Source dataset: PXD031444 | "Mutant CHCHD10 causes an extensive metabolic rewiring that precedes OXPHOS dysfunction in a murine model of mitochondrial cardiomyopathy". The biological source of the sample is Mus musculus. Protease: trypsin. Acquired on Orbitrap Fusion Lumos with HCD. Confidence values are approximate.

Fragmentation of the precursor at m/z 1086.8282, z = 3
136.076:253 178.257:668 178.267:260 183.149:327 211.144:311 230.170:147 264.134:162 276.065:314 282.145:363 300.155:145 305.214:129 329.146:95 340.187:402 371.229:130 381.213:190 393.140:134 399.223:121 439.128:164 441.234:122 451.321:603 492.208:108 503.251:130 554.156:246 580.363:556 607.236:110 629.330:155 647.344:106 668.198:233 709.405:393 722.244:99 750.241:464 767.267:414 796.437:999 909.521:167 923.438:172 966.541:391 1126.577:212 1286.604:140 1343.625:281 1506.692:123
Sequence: C[+57.0215]DYDNVPTTVFTPLEYGC[+57.0215]C[+57.0215]GLSEEK[+304.2071] (near certain, 99%)
Elemental formula: C134[13C]7H213N31[15N]2O49S3
Calculated monoisotopic mass: 3257.4528 Da
Cleavages seen: 16 of 24
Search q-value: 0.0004
From protein: Thioredoxin reductase 1, cytoplasmic (Txnrd1, Q9JMH6)
Residues: 479-503
Taxon: Mus musculus
Order not fixed by the main ion series: C1-D2, P7-T12, P13-E15
Explained peaks: 136.076 imm(Y); 183.149 int(PL-CO); 211.144 int(PL); 276.065 b2; 282.145 int(PTT-H2O); 300.155 int(PTT); 305.214 tag ion; 329.146 int(DNV); 340.187 int(PLE); 393.140 int(YDN); 399.223 int(VPTT); 439.128 b3; 441.234 int(TPLE); 451.321 y1; 492.208 int(YDNV); 503.251 int(PLEY); 554.156 b4; 580.363 y2; 647.344 int(PTTVFT); 668.198 b5; 709.405 y3; 750.241 b6-NH3; 767.267 b6; 796.437 y4; 909.521 y5; 923.438 y13++; 966.541 y6; 1126.577 y7; 1286.604 y8; 1343.625 y9; 1506.692 y10